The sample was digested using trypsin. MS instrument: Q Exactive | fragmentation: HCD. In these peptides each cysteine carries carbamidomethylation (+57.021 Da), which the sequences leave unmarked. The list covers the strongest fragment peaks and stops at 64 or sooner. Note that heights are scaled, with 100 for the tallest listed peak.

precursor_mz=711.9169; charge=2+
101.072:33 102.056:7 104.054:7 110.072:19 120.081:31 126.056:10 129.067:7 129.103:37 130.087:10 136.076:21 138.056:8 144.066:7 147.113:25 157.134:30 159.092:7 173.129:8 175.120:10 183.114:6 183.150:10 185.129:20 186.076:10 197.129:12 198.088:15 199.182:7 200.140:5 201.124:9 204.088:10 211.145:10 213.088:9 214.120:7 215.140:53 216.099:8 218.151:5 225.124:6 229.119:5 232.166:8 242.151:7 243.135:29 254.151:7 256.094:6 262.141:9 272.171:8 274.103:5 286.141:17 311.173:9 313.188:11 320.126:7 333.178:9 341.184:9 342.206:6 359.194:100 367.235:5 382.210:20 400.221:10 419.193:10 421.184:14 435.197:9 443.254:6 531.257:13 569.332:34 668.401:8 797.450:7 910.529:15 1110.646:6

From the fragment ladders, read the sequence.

The precursor sits at m/z 711.9169 with charge 2+, so the neutral mass is 1421.819 Da.

Take water plus a proton (19.018) as the start and read the y series from the C-terminus:
y1 147.113: +128.095 = K
y2 262.141: +115.028 = D
y3 359.194: +97.053 = P
y5 569.332: +210.138 = a mass that would fit L/I + P
y6 668.401: +99.069 = V
y7 797.450: +129.049 = E
y8 910.529: +113.079 = L/I
y10 1110.646: +200.117 = a mass that would fit L/I + S, or T + V
Subtract the last y ion from the whole peptide (MH+): 312.18 = an unresolved gap

Stepping through the b ions from the N-terminus, beginning from a proton (1.007):
b2 185.129: +184.122 = a mass that would fit A + L/I
b3 313.188: +128.059 = Q
b4 400.221: +87.033 = S

Joining the ladders at b 400.221 and y 910.529: 113.08 = L/I

Reading, N- to C-terminus: <gap 184.122>QSLLEV<gap 210.138>PDK (unresolved stretches are given as masses). Any L could be I.

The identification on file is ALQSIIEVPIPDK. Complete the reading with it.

AL weighs 184.121, for the gap of 184.122.
PI weighs 210.137, for the gap of 210.138.
The peptide's calculated mass is 1421.813 Da.

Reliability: 0.99
Peak identities:
101.07: Imm-Q
102.06: Imm-E
129.10: y1-18
130.09: y1-17
147.11: y1
157.13: a2
185.13: b2
262.14: y2
313.19: b3
341.18: y3-18
342.21: int(IEV)
359.19: y3
382.21: b4-18
400.22: b4
443.25: int(SIIE)
569.33: y5
668.40: y6
797.45: y7
910.53: y8
1110.65: y10